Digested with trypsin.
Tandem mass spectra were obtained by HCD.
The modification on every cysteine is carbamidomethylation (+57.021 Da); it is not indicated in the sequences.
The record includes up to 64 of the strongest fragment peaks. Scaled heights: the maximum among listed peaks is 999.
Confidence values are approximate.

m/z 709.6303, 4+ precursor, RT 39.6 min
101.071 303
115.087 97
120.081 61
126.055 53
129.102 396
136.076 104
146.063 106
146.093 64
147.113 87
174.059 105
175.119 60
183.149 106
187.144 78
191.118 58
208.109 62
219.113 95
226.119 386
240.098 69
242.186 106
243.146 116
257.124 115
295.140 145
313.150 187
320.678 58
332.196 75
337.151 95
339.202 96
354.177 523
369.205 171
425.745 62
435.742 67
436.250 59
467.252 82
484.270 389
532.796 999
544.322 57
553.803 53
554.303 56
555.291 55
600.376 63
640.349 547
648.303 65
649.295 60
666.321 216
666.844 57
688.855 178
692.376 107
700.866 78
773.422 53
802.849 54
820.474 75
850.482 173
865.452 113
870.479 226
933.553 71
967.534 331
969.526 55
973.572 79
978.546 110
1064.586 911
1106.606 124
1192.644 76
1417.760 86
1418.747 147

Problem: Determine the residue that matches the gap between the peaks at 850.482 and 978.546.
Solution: It works out to 128.064, which fits glutamine (Q) (residue mass 128.059).

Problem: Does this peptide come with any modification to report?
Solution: Yes. The peptide carries the following: acetylation on the N-terminus.

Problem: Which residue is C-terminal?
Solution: Residue: arginine (R).

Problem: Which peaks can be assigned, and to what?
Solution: 175.12 = y1, 544.32 = y5, 773.42 = y7, 870.48 = y8, 435.74 = y8²⁺, 967.53 = y9, 484.27 = y9²⁺, 1064.59 = y10, 532.80 = y10²⁺, 1192.64 = y11, 1417.76 = y13, 865.45 = y16²⁺, 174.06 = b1, 640.35 = b5, 320.68 = b5²⁺, 369.21 = b6²⁺, 850.48 = b7, 425.75 = b7²⁺, 978.55 = b8, 1106.61 = b9, 553.80 = b9²⁺, 1418.75 = b12, 700.87 = b12-H2O²⁺, 146.06 = a1, 226.12 = int. PQ, 242.19 = int. LK, 257.12 = int. QQ, 295.14 = int. QPS-H2O, 313.15 = int. QPS, 339.20 = int. QPL, 354.18 = int. QQP, 666.32 = int. PSQPQQ, 692.38 = int. PQPLQQ, 101.07 = imm. Q, 554.30 = b9²⁺ iso1

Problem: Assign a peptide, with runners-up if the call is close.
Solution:
1. [+42.0106]-MLKPQPLQQPSQPQQPPPTQQAVAR (99%)

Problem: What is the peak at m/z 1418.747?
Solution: Peak m/z 1418.747 -> b12: the first 12 residues (MLKPQPLQQPSQ), charge 1+.